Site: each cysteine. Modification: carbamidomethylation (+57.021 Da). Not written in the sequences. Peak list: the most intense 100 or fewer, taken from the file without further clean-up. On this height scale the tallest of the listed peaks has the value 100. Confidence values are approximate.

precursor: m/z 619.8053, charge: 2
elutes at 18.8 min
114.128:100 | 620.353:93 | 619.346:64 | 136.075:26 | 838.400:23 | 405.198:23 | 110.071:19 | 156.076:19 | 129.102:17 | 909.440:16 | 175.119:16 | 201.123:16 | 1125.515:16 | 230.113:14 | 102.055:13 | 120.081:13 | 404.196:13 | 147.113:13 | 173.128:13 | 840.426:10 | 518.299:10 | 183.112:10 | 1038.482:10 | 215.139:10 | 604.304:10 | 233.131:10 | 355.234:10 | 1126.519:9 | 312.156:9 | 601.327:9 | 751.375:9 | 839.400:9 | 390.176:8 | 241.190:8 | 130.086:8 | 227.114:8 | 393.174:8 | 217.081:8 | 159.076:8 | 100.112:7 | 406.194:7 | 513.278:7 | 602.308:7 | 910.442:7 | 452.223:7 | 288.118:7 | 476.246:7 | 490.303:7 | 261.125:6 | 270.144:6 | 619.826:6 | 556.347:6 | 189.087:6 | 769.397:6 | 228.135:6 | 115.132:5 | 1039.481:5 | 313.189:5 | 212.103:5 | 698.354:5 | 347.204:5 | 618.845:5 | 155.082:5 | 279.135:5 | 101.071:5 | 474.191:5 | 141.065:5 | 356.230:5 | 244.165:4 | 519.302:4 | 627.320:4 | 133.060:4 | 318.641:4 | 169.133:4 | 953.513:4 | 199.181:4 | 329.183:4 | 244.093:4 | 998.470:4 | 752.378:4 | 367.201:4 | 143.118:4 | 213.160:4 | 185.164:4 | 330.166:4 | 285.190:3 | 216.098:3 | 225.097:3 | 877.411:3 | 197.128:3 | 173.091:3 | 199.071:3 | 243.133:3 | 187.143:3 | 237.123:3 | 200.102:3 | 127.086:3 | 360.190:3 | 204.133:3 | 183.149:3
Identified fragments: y1 +R (175.12), y3 +TA (347.20), y4 +E (476.25), y5 +Q (604.30), y6 +F (751.38), y7 +S (838.40), y8 +A (909.44), y9 +E (1038.48), y10 +S (1125.52), b2 +IS (201.12), b3 +E (330.17), b2-H2O (183.11), b3-H2O (312.16), a2 (173.13), int. SEA (288.12), imm Q (101.07), imm E (102.06), imm F (120.08), y6 M+1 (752.38), y7 M+1 (839.40), y8 M+1 (910.44), y9 M+1 (1039.48), y10 M+1 (1126.52)
Call: ISEASFQETAR - very high
Modified residues: none; Elemental formula: C52H83N15O20; Monoisotopic mass: 1237.5939 Da; Error: +1.7 ppm; Matched intensity: 24%; Source protein: DNA-directed RNA polymerase subunit beta'' (rpoC2, P56764); Specificity: one end was not made by the enzyme; Stretches of unproven order: T9-A10

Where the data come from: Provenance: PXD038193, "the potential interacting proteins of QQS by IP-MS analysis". Source species: Arabidopsis thaliana. Recorded for this sample: material: anthers; time: flower stage 12-15; genotype: QQS overexpression (35S:QQS-GFP); extract: anti-GFP immunoprecipitation. Enzyme used for proteolysis: trypsin. MS instrument: LTQ | fragmentation: HCD.